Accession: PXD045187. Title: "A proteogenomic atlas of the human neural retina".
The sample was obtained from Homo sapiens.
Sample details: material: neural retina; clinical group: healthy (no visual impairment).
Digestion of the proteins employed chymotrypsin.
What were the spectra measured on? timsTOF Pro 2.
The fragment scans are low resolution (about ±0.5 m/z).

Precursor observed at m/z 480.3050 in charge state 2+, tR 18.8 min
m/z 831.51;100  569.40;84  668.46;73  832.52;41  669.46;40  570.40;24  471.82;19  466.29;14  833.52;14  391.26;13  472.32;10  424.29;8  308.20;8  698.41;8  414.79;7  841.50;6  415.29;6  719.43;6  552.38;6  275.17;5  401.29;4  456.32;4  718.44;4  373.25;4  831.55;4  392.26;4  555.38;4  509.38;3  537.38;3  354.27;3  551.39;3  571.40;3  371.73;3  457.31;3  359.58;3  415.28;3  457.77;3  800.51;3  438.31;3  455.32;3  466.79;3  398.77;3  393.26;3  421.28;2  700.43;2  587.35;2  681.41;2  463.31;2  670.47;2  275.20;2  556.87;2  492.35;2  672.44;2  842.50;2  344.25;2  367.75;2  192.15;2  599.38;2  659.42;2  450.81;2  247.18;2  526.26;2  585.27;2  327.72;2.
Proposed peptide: KYVPRAIL
Certainty: almost certain
Molecular formula: C46H78N12O10 | Precursor mass error: -1.0 ppm | Explained intensity: 62% | Cleavages seen: 4 of 7 | Observed mass: 958.595 Da | Residues whose order the peaks leave open: R5-L8
Marked peaks:
m/z 831.51;100[y7]  569.40;84[y5]  668.46;73[y6]  832.52;41[unassigned]  669.46;40[y6 13C]  570.40;24[y5 13C]  471.82;19[unassigned]  466.29;14[unassigned]  833.52;14[unassigned]  391.26;13[b3]  472.32;10[y4]  424.29;8[unassigned]  308.20;8[unassigned]  698.41;8[b6-NH3]  414.79;7[unassigned]  841.50;6[unassigned]  415.29;6[unassigned]  719.43;6[unassigned]  552.38;6[y5-NH3]  275.17;5[b2-NH3]  401.29;4[unassigned]  456.32;4[unassigned]  718.44;4[unassigned]  373.25;4[b3-H2O]  831.55;4[unassigned]  392.26;4[b3 13C]  555.38;4[unassigned]  509.38;3[unassigned]  537.38;3[unassigned]  354.27;3[unassigned]  551.39;3[y5-H2O]  571.40;3[unassigned]  371.73;3[unassigned]  457.31;3[unassigned]  359.58;3[unassigned]  415.28;3[unassigned]  457.77;3[unassigned]  800.51;3[a7]  438.31;3[unassigned]  455.32;3[y4-NH3]  466.79;3[unassigned]  398.77;3[unassigned]  393.26;3[unassigned]  421.28;2[unassigned]  700.43;2[unassigned]  587.35;2[unassigned]  681.41;2[unassigned]  463.31;2[unassigned]  670.47;2[unassigned]  275.20;2[unassigned]  556.87;2[unassigned]  492.35;2[unassigned]  672.44;2[unassigned]  842.50;2[unassigned]  344.25;2[unassigned]  367.75;2[unassigned]  192.15;2[unassigned]  599.38;2[unassigned]  659.42;2[unassigned]  450.81;2[unassigned]  247.18;2[unassigned]  526.26;2[unassigned]  585.27;2[unassigned]  327.72;2[unassigned].